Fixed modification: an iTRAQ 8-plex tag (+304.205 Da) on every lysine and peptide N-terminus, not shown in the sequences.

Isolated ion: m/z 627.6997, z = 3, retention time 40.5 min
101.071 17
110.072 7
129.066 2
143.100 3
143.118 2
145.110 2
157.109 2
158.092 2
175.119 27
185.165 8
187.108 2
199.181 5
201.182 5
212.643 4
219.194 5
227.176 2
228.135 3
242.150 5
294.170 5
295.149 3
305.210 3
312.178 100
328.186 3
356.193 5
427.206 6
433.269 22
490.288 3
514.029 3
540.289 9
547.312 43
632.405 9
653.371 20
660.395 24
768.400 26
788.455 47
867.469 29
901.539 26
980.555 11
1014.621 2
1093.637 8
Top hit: QGGIQLLVDLLDHR - 99%
Modifications: only the fixed ones
Error: -0.7 ppm
Intensity explained: 92%
Order taken from the database: none
Assignments: imm Q = 101.071; imm H = 110.072; y1-H2O = 157.109; y1-NH3 = 158.092; y1 = 175.119; LL-CO internal = 199.181; LL internal = 227.176; GGI internal = 228.135; IQ internal = 242.150; y2-NH3 = 295.149; intact tag = 305.210; y2 = 312.178; LVD internal = 328.186; GGIQ internal = 356.193; y3 = 427.206; b1 = 433.269; b2 = 490.288; y4 = 540.289; b3 = 547.312; a4 = 632.405; y5 = 653.371; b4 = 660.395; y6 = 768.400; b5 = 788.455; y7 = 867.469; b6 = 901.539; y8 = 980.555; b7 = 1014.621; y9 = 1093.637

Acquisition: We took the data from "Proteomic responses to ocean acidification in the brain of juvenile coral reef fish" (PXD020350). The analysed material came from Acanthochromis polyacanthus. Experimental condition: material: whole brain; time: juvenile, 5 weeks old; extract: protein, tryptic peptides, SCX fractionated; mixed channels: control and elevated CO2 (short-term, long-term, inter-generational) for sensitive and tolerant parental phenotypes. Cleavage enzyme: trypsin. For these measurements the instrument was Q Exactive HF.